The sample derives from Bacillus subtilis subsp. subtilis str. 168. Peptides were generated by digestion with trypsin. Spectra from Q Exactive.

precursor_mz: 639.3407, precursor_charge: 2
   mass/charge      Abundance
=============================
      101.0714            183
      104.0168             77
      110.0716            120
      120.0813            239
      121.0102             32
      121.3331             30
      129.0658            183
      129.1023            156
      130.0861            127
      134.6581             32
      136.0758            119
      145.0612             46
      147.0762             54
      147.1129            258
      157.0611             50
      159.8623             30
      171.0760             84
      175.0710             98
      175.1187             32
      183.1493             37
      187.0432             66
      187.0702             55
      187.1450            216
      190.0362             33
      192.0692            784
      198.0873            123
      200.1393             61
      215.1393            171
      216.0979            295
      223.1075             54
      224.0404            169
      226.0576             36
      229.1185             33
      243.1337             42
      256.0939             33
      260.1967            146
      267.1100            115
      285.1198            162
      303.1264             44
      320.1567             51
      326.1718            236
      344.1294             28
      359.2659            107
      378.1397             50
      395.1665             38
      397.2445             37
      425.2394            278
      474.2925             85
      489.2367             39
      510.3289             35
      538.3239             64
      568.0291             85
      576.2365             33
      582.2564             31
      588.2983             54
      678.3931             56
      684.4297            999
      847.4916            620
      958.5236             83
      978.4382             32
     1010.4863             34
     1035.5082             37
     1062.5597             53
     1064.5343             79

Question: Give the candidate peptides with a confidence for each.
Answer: AGSSQYPIDVLK
Posterior probability: 99%

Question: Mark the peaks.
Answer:
* 101.0714 = a2
* 129.0658 = b2
* 129.1023 = y1-H2O
* 130.0861 = y1-NH3
* 136.0758 = immonium Y
* 145.0612 = internal-GS
* 147.0762 = internal-SS-CO
* 147.1129 = y1
* 157.0611 = internal-SS-H2O
* 175.0710 = internal-SS
* 198.0873 = b3-H2O
* 216.0979 = b3
* 229.1185 = internal-ID
* 260.1967 = y2
* 285.1198 = b4-H2O
* 303.1264 = b4
* 326.1718 = internal-PID
* 359.2659 = y3
* 425.2394 = internal-PIDV
* 474.2925 = y4
* 489.2367 = internal-YPID
* 538.3239 = internal-PIDVL
* 576.2365 = b6-H2O
* 684.4297 = y6
* 847.4916 = y7
* 958.5236 = y8-NH3

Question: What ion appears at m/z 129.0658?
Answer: The peak at m/z 129.0658 is assigned to b2, which represents the first 2 residues (AG), charge 1+.

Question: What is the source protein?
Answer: Oligopeptidase PepF (pepF, O31605), residues 623 to 634.

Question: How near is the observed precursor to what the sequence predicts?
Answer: Compared with the calculated m/z (639.3404), the error amounts to +0.4 ppm.

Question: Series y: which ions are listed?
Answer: y1, y2, y3, y4, y6 and y7.